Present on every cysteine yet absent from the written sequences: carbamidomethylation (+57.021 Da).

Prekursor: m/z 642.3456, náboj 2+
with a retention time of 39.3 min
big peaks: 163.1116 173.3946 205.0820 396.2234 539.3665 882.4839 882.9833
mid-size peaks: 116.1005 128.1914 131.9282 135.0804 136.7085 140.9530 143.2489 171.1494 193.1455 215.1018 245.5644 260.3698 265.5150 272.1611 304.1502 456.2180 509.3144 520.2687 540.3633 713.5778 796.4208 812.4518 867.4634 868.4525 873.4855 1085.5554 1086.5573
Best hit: SAIAEPINAIVDA
Conf.: very high, 99%
Mods: none
Chemical formula: C56H94N14O20
Explained intensity: 17%
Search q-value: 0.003
Source protein: Cell shape-determining protein MreB (mreB1, A0A0D8FY42)
Location: 253-265
Species: Ferrimicrobium acidiphilum
Precursor neutral mass: 1282.677 Da
Specificity: one end was not made by the enzyme
Order taken from the database: S1-I3, A4-E5, P6-N8, D12-A13
Marked peaks:
y2: 205.0820
y3: 304.1502
y8: 812.4518
b3: 272.1611
b8: 796.4208
b9: 867.4634

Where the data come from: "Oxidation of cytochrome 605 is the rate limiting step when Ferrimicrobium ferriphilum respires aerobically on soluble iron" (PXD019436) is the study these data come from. Source organism: Ferrimicrobium acidiphilum DSM 19497. The sample: run type: fraction series; strain: DSM 19497; material: cells; fraction: basic reverse phase fraction 07. Digest: trypsin. The measurements used Orbitrap Fusion as the mass spectrometer and HCD for fragmentation.